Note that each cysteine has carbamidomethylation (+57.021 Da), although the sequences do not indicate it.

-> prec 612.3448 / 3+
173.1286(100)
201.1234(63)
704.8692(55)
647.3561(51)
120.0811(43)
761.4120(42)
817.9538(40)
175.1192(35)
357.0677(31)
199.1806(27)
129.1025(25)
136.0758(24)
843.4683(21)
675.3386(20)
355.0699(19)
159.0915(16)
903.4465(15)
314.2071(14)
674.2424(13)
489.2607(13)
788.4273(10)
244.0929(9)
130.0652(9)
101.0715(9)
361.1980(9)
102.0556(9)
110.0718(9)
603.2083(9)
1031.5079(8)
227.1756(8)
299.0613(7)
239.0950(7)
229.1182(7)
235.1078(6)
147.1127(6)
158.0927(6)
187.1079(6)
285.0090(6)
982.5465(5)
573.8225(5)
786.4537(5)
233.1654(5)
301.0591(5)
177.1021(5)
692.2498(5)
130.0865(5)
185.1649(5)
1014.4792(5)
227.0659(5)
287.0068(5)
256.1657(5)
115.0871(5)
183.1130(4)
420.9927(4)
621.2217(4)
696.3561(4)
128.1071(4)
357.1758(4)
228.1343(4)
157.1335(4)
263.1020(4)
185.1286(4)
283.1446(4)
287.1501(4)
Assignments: 120.08 -> imm. F; 158.09 -> y1-NH3; 173.13 -> a2; 175.12 -> y1; 183.11 -> b2-H2O; 187.11 -> internal VS; 199.18 -> internal LL-CO; 201.12 -> b2; 227.18 -> internal LL; 228.13 -> internal NI; 229.12 -> internal ID; 235.11 -> internal DF-CO; 263.10 -> internal DF; 314.21 -> b3; 361.20 -> internal FRG; 573.82 -> b10^2; 647.36 -> y11^2; 696.36 -> y12-NH3^2; 704.87 -> y12^2; 761.41 -> y13^2; 786.45 -> y7; 817.95 -> y14^2; 843.47 -> y8; 982.55 -> y9-NH3
Potential peptides:
  SLLIDFFRGPTVSNIR | 99%
Modifications: none | Error: +1.3 ppm | Explained intensity: 61% | Backbone bonds with an ion: 8 of 15 | Measured neutral mass: 1834.013 Da | Residues whose order the peaks leave open: S1-L2, F6-R8, T11-I15

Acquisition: The sample was sourced from Homo sapiens. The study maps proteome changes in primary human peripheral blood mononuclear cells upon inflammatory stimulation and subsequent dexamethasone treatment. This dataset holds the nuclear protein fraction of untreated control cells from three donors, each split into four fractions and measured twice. Sample details: material: peripheral blood mononuclear cells; treatment: untreated control; extract: nuclear proteins; method: Q Exactive LC-MS/MS. Proteins were cut into peptides with trypsin. These are HCD spectra.